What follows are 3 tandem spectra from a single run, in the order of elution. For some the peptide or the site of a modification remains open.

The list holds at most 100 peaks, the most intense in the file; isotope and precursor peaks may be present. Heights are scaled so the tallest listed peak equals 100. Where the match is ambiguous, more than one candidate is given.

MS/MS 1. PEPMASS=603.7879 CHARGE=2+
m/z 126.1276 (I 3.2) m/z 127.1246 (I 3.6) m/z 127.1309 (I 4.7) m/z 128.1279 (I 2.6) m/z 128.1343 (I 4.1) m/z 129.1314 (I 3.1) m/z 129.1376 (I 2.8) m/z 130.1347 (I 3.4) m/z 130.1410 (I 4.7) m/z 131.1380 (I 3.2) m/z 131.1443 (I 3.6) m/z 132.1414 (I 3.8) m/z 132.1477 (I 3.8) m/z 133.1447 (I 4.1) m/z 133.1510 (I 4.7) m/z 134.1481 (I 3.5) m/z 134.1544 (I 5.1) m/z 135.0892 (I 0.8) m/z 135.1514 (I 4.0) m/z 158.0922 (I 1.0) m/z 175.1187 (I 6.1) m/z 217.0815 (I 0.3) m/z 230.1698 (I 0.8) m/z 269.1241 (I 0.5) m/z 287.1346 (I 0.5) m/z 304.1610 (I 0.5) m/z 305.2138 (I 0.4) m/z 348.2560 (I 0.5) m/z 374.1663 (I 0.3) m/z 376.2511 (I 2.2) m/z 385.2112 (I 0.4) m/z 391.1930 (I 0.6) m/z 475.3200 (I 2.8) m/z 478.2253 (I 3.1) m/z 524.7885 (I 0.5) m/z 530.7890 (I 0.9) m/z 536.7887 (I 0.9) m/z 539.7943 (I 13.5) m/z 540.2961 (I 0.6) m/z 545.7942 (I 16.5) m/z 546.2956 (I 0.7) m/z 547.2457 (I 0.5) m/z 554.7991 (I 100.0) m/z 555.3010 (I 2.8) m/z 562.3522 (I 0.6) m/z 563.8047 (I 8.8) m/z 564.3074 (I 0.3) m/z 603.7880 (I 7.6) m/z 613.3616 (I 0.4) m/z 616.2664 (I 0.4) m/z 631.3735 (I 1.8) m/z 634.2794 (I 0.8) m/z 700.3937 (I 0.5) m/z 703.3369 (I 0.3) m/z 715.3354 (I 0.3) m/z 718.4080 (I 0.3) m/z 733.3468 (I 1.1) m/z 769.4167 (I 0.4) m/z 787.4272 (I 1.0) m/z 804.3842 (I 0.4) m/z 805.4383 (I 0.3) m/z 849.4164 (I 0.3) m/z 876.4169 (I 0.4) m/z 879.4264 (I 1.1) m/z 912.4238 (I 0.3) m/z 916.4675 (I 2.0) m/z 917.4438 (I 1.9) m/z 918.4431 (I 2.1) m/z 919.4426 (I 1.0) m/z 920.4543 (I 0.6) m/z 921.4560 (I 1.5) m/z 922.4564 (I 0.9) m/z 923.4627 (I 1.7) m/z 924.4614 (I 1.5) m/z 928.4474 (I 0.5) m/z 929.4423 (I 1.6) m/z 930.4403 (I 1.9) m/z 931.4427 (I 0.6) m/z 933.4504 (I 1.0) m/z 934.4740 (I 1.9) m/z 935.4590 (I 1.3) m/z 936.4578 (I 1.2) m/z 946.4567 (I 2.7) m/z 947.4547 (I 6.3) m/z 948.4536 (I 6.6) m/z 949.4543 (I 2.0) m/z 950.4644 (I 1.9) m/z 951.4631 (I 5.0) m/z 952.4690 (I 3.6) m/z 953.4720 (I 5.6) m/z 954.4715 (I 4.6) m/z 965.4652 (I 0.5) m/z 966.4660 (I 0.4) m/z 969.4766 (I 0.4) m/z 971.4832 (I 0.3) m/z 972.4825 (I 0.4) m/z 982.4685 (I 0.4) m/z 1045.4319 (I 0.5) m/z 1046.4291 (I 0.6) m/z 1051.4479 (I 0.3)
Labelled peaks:
175.1187 → y1 +R
304.1610 → y2 +E
391.1930 → y3 +S
478.2253 → y4 +S
376.2511 → b1 +(+304.21)-A
475.3200 → b2 +V
562.3522 → b3 +S
158.0922 → y1-NH3
287.1346 → y2-NH3
374.1663 → y3-NH3
547.2457 → y5-H3PO4
634.2794 → y6-H3PO4
733.3468 → y7-H3PO4
631.3735 → b4-H3PO4
718.4080 → b5-H3PO4
805.4383 → b6-H3PO4
934.4740 → b7-H3PO4
348.2560 → a1
554.7991 → p-H3PO4²⁺
603.7880 → p²⁺
217.0815 → internal-SE
305.2138 → cleaved tag
126.1276 → reporter
127.1246 → reporter
127.1309 → reporter
128.1279 → reporter
128.1343 → reporter
129.1314 → reporter
129.1376 → reporter
130.1347 → reporter
130.1410 → reporter
131.1380 → reporter
131.1443 → reporter
132.1414 → reporter
132.1477 → reporter
133.1447 → reporter
133.1510 → reporter
134.1481 → reporter
134.1544 → reporter
135.1514 → reporter
555.3010 → p-H3PO4²⁺ isotope
Putative peptide: (+304.21)-AVSS(+79.97)SSER - 50%; or (+304.21)-AVS(+79.97)SSSER - 45%
Same sequence; the site is what is uncertain.
Protein: Phosphatidylinositol-3-phosphate phosphatase MTMR1 (MTMR1, Q13613)
Measured neutral mass: 1205.561 Da

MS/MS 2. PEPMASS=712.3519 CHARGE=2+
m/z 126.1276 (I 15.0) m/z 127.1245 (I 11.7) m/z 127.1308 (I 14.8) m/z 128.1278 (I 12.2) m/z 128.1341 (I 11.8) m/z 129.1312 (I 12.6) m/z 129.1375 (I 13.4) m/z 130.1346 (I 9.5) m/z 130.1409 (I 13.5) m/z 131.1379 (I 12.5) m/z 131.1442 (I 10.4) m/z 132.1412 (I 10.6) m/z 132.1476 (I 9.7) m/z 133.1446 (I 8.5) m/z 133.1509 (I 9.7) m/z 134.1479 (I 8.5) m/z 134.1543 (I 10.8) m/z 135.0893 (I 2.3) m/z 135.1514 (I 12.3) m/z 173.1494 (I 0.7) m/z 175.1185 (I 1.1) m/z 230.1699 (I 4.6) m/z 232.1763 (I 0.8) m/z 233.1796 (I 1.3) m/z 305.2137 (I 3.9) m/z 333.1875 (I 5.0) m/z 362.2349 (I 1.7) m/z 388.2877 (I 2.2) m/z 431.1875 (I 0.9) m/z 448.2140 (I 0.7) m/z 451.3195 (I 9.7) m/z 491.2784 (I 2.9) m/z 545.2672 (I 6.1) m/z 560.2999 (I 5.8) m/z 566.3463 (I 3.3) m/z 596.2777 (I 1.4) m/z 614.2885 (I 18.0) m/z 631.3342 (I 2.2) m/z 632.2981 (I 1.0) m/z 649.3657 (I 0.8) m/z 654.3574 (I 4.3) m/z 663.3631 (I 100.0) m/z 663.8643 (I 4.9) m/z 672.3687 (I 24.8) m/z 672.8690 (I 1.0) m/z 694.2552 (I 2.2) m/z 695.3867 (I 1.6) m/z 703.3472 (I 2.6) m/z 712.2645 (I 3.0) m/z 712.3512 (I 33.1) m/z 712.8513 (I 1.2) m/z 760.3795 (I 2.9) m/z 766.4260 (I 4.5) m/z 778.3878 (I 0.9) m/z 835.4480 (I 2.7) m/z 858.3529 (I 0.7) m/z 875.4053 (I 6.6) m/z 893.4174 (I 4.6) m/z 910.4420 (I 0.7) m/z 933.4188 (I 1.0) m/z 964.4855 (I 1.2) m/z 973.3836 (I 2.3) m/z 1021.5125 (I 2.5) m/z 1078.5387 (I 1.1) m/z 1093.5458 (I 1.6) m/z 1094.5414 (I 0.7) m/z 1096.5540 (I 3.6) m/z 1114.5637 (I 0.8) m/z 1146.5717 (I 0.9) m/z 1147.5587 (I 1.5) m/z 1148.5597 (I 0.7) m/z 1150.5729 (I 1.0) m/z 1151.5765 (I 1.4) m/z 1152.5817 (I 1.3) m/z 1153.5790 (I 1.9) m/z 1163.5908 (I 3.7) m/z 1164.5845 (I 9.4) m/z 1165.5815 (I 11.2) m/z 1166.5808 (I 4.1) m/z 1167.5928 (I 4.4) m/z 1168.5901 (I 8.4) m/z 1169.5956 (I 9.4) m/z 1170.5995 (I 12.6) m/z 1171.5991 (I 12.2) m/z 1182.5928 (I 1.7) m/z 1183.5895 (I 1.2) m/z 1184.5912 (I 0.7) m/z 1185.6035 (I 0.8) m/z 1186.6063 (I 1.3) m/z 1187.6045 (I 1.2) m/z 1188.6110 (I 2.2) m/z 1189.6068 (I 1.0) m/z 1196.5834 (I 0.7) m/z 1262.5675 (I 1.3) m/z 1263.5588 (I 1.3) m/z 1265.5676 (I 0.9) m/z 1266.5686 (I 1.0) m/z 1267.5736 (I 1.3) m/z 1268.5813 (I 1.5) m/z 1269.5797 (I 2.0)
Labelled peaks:
451.3195 → y1 +K(+304.21)
566.3463 → y2 +D
695.3867 → y3 +E
766.4260 → y4 +A
933.4188 → y5 +S(+79.97)
362.2349 → b1 +(+304.21)-G
491.2784 → b2 +E
858.3529 → b5 +S(+79.97)AE
973.3836 → b6 +D
835.4480 → y5-H3PO4
964.4855 → y6-H3PO4
560.2999 → b3-H3PO4
631.3342 → b4-H3PO4
760.3795 → b5-H3PO4
875.4053 → b6-H3PO4
663.3631 → p-H3PO4²⁺
703.3472 → p-H2O²⁺
712.3512 → p²⁺
305.2137 → cleaved tag
126.1276 → reporter
127.1245 → reporter
127.1308 → reporter
128.1278 → reporter
128.1341 → reporter
129.1312 → reporter
129.1375 → reporter
130.1346 → reporter
130.1409 → reporter
131.1379 → reporter
131.1442 → reporter
132.1412 → reporter
132.1476 → reporter
133.1446 → reporter
133.1509 → reporter
134.1479 → reporter
134.1543 → reporter
135.1514 → reporter
663.8643 → p-H3PO4²⁺ isotope
712.8513 → p²⁺ isotope
Putative peptide: (+304.21)-GES(+79.97)AEDK(+304.21) - 99%
Chemical formula: C44[13C]14H97N10[15N]4O24P
Calculated mass: 1422.6889 Da
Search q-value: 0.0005
Protein: Hepatoma-derived growth factor-related protein 2 (HDGFL2, Q7Z4V5)
Measured neutral mass: 1422.689 Da

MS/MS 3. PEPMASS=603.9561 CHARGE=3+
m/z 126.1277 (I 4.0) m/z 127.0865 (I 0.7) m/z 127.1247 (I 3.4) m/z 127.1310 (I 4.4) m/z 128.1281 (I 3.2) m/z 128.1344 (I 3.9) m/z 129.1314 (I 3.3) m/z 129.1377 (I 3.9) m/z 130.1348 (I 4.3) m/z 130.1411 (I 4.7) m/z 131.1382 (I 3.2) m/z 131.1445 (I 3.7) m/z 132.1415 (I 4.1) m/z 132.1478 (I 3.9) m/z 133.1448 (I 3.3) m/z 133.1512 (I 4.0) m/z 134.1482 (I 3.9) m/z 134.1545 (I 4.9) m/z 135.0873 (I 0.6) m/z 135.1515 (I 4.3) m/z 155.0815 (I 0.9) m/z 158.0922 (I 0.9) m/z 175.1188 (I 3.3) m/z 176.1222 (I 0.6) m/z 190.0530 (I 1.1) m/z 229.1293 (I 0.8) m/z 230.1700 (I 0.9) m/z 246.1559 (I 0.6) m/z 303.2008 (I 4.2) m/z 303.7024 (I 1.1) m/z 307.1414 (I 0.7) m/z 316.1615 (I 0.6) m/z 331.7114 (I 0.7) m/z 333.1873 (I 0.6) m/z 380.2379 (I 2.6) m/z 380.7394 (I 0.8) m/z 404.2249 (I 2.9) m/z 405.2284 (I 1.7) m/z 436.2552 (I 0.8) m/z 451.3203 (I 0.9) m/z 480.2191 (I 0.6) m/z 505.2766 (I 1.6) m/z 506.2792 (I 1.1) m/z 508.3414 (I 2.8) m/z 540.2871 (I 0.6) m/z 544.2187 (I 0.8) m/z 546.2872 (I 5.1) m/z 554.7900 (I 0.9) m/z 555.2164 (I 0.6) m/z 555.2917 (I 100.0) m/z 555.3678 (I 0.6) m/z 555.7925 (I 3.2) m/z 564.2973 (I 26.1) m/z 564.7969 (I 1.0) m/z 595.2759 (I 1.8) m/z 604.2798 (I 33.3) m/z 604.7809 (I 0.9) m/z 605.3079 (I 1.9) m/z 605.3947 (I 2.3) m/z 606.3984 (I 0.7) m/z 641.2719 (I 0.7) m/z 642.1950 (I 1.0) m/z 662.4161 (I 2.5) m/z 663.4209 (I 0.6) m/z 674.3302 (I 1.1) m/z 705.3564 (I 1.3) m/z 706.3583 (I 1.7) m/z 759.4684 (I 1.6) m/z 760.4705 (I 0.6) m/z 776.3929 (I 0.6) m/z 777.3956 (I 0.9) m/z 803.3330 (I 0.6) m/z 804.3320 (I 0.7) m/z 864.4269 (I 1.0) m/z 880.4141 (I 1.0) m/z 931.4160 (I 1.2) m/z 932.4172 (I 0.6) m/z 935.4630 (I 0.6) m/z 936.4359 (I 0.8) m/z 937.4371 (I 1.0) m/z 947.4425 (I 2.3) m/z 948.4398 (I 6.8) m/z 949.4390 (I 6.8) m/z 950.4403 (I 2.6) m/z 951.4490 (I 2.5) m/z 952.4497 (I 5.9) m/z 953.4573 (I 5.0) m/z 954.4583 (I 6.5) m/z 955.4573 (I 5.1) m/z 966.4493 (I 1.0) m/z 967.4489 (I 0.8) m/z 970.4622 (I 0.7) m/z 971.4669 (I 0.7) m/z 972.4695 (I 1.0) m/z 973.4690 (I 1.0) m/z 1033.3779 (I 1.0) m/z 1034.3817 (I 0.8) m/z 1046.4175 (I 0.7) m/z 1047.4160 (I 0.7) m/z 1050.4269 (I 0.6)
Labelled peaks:
451.3203 → y1 +K(+304.21)
508.3414 → y2 +G
303.2008 → y3²⁺ +P
662.4161 → y4 +G
331.7114 → y4²⁺
759.4684 → y5 +P
380.2379 → y5²⁺
190.0530 → b1 +(+42.01)-M(+15.99)
544.2187 → b4-H2O
641.2719 → b5-H2O
1033.3779 → b8-H2O
126.1277 → reporter
127.1247 → reporter
127.1310 → reporter
128.1281 → reporter
128.1344 → reporter
129.1314 → reporter
129.1377 → reporter
130.1348 → reporter
130.1411 → reporter
131.1382 → reporter
131.1445 → reporter
132.1415 → reporter
132.1478 → reporter
133.1448 → reporter
133.1512 → reporter
134.1482 → reporter
134.1545 → reporter
135.1515 → reporter
303.7024 → y3²⁺ isotope
380.7394 → y5²⁺ isotope
663.4209 → y4 isotope
760.4705 → y5 isotope
1034.3817 → b8-H2O isotope
Putative peptide: (+42.01)-M(+15.99)ERSPPQS(+79.97)PGPGK(+304.21) - 55%; or (+42.01)-M(+15.99)ERS(+79.97)PPQSPGPGK(+304.21) - 30%
Same sequence; the site is what is uncertain.
Protein: Thioredoxin reductase 3 (TXNRD3, Q86VQ6)
Measured neutral mass: 1808.846 Da

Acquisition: The material is from Homo sapiens. SDS lysis, reduction/alkylation, methanol/chloroform precipitation, Lys-C/trypsin digestion, Fe-NTA phosphopeptide enrichment, TMTpro 18plex labelling, high-pH reversed-phase fractionation into 24 fractions, LC-MS/MS on Orbitrap Ascend. The sample: run type: fraction series; extract: Fe-NTA phosphopeptide enrichment; fraction: 19. Cleaved with trypsin. Spectra from Orbitrap Ascend, fragmentation method HCD.